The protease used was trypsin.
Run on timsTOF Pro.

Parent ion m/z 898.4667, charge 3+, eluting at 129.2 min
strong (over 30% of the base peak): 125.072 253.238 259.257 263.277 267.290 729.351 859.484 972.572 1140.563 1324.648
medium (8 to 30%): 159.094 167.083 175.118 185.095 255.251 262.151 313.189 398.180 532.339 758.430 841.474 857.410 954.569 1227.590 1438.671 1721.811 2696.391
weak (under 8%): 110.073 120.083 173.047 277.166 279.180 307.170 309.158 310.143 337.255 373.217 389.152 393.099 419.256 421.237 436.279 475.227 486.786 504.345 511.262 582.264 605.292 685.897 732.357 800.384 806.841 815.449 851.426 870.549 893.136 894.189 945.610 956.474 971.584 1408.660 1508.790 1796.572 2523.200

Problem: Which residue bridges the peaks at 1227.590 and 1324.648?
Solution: Peak-to-peak difference 97.058; matches proline (P), residue mass 97.053.

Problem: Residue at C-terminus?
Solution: Arginine (R).

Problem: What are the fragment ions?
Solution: 175.118: y1 +R; 262.151: y2 +S; 729.351: y7; 800.384: y8 +A; 857.410: y9 +G; 956.474: y10 +V; 1140.563: y12 +PS; 1227.590: y13 +S; 1324.648: y14 +P; 1438.671: y15 +N; 1721.811: y17 +PW; 419.256: b1 +[TMTpro]-N; 532.339: b2 +L; 758.430: b4 +PE; 859.484: b5 +T; 972.572: b6 +I; 605.292: y13-H2O++; 841.474: b5-H2O; 954.569: b6-H2O; 504.345: a2; 398.180: internal-PWN; 511.262: internal-IPWN; 582.264: internal-PWNPS; 159.094: immonium W

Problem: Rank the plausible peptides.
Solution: [TMTpro]-NLPETIPWNPSPSVGAPGTPDSR [99%]

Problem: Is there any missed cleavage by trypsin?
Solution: No missed cleavages.